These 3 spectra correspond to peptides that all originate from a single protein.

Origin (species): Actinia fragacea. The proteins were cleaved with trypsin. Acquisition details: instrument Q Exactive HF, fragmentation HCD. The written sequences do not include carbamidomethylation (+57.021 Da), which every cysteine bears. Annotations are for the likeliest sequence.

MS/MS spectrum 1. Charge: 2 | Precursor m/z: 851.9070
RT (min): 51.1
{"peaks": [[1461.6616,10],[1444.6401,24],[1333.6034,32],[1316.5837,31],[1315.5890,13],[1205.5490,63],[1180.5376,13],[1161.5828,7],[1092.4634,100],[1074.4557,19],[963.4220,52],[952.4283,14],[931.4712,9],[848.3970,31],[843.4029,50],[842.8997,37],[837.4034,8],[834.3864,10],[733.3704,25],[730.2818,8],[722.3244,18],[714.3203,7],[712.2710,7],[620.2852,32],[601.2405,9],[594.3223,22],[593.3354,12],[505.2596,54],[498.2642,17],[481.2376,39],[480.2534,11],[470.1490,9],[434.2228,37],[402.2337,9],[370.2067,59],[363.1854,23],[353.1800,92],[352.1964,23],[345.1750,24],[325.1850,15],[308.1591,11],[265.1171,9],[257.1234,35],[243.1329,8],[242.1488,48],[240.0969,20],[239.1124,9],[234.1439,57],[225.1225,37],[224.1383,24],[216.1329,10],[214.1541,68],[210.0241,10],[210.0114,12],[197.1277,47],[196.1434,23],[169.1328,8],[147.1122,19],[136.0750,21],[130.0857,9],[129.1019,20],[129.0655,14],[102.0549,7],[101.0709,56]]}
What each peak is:
| m/z | ion |
|---|---|
| 101.07 | a1+ |
| 102.05 | Imm-E |
| 129.10 | y1-H2O+ |
| 130.09 | y1-NH3+ |
| 147.11 | y1+ |
| 214.15 | a2+ |
| 216.13 | y2-H2O+ |
| 224.14 | b2-H2O+ |
| 225.12 | b2-NH3+ |
| 234.14 | y2+ |
| 242.15 | b2+ |
| 243.13 | internal LE |
| 257.12 | internal QQ |
| 345.18 | y3-H2O+ |
| 352.20 | b3-H2O+ |
| 353.18 | b3-NH3+ |
| 363.19 | y3+ |
| 370.21 | b3+ |
| 434.22 | y4+ |
| 480.25 | b4-H2O+ |
| 481.24 | b4-NH3+ |
| 498.26 | b4+ |
| 505.26 | y5+ |
| 593.34 | b5-H2O+ |
| 594.32 | b5-NH3+ |
| 620.29 | y6+ |
| 722.32 | y13-H2O++ |
| 733.37 | y7+ |
| 837.40 | b7-H2O+ |
| 842.90 | precursor-H2O++ |
| 843.40 | precursor-H2O++ 13C |
| 848.40 | y8+ |
| 952.43 | b8-H2O+ |
| 963.42 | y9+ |
| 1074.46 | y10-H2O+ |
| 1092.46 | y10+ |
| 1180.54 | b10-H2O+ |
| 1205.55 | y11+ |
| 1315.59 | y12-H2O+ |
| 1316.58 | y12-NH3+ |
| 1333.60 | y12+ |
| 1444.64 | y13-NH3+ |
| 1461.66 | y13+ |
Candidate: QLQQLEDDLDAAESK
ID confidence: 99%

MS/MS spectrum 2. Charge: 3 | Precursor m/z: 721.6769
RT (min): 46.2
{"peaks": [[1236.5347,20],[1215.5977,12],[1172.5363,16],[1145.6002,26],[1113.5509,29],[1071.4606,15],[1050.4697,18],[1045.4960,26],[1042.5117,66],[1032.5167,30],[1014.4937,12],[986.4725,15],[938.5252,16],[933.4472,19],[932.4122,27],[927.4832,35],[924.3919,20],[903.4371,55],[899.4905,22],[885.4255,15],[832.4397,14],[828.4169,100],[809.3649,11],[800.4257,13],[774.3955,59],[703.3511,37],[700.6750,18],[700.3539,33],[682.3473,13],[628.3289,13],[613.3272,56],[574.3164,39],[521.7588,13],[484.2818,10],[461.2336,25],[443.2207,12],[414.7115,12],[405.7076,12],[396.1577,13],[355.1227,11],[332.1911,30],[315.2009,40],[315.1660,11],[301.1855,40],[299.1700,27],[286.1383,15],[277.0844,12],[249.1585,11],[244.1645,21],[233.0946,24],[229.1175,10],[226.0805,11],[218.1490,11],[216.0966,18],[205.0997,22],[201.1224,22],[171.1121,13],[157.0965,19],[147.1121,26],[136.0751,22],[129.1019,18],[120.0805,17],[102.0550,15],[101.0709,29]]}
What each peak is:
| m/z | ion |
|---|---|
| 101.07 | Imm-Q |
| 102.06 | Imm-E |
| 120.08 | b2-NH3++ |
| 129.10 | y1-H2O+ |
| 147.11 | y1+ |
| 201.12 | y2-NH3+ |
| 216.10 | internal SQ |
| 218.15 | y2+ |
| 229.12 | internal DL |
| 277.08 | internal M[Oxidation]E |
| 286.14 | internal VDA |
| 315.17 | y3-NH3+ |
| 332.19 | y3+ |
| 405.71 | b7-H2O++ |
| 414.71 | b7++ |
| 443.22 | y4-H2O+ |
| 461.23 | y4+ |
| 484.28 | b4+ |
| 521.76 | b9++ |
| 574.32 | y5+ |
| 613.33 | b5+ |
| 682.35 | b6-H2O+ |
| 700.35 | b6+ |
| 774.40 | y7+ |
| 800.43 | a7+ |
| 828.42 | b7+ |
| 885.43 | y8-H2O+ |
| 899.49 | a8+ |
| 903.44 | y8+ |
| 927.48 | b8+ |
| 986.47 | y9-CH4SO+ |
| 1042.51 | b9+ |
| 1050.47 | y9+ |
| 1113.55 | b10+ |
| 1172.54 | y11-CH4SO+ |
| 1236.53 | y11+ |
Candidate: VRDLESQVDAM[Oxidation]EAELENAK
ID confidence: 99%

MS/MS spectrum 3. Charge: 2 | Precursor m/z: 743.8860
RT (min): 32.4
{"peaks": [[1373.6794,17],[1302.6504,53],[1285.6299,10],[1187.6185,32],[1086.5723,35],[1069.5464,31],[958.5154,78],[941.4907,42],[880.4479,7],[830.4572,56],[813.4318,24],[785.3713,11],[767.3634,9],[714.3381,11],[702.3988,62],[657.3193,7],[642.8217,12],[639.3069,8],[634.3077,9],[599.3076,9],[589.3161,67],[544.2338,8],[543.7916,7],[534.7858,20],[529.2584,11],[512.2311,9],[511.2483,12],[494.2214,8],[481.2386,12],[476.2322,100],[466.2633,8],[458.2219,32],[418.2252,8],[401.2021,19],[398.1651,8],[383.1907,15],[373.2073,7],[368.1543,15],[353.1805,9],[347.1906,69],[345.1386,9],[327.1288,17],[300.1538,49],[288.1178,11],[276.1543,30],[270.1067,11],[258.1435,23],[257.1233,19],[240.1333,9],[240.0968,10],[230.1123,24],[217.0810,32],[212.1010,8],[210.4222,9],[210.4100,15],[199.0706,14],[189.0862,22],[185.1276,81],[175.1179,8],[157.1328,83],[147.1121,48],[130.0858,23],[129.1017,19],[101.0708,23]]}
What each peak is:
| m/z | ion |
|---|---|
| 101.07 | Imm-Q |
| 129.10 | y1-H2O+ |
| 130.09 | y1-NH3+ |
| 147.11 | y1+ |
| 157.13 | a2+ |
| 185.13 | b2+ |
| 189.09 | internal DT-CO |
| 199.07 | internal DT-H2O |
| 212.10 | internal TQ-H2O |
| 217.08 | internal DT |
| 230.11 | internal TQ |
| 257.12 | internal QQ |
| 258.14 | y2-H2O+ |
| 270.11 | internal ADT-H2O |
| 276.15 | y2+ |
| 288.12 | internal ADT |
| 300.15 | b3+ |
| 327.13 | internal DTQ-H2O |
| 345.14 | internal DTQ |
| 347.19 | y3+ |
| 373.21 | a4+ |
| 383.19 | b4-H2O+ |
| 401.20 | b4+ |
| 458.22 | y4-H2O+ |
| 476.23 | y4+ |
| 511.25 | b5-H2O+ |
| 512.23 | b5-NH3+ |
| 529.26 | b5+ |
| 534.79 | y9-H2O++ |
| 543.79 | y9++ |
| 589.32 | y5+ |
| 639.31 | b6-H2O+ |
| 642.82 | y11-H2O++ |
| 657.32 | b6+ |
| 702.40 | y6+ |
| 767.36 | b7-H2O+ |
| 785.37 | b7+ |
| 813.43 | y7-NH3+ |
| 830.46 | y7+ |
| 880.45 | b8-H2O+ |
| 941.49 | y8-NH3+ |
| 958.52 | y8+ |
| 1069.55 | y9-NH3+ |
| 1086.57 | y9+ |
| 1187.62 | y10+ |
| 1285.63 | y11-NH3+ |
| 1302.65 | y11+ |
| 1373.68 | y12+ |
Candidate: LADTQQQLIEAEK
ID confidence: 99%

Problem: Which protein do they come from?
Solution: Tropomyosin-like (LOC116303629, A0A6P8IPS3, Actinia tenebrosa).

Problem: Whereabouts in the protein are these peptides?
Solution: QLQQLEDDLDAAESK (49-63), LADTQQQLIEAEK (64-76), VRDLESQVDAMEAELENAK (204-222).

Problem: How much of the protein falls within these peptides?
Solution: The sequence coverage is 47 of 242 residues, equal to 19%.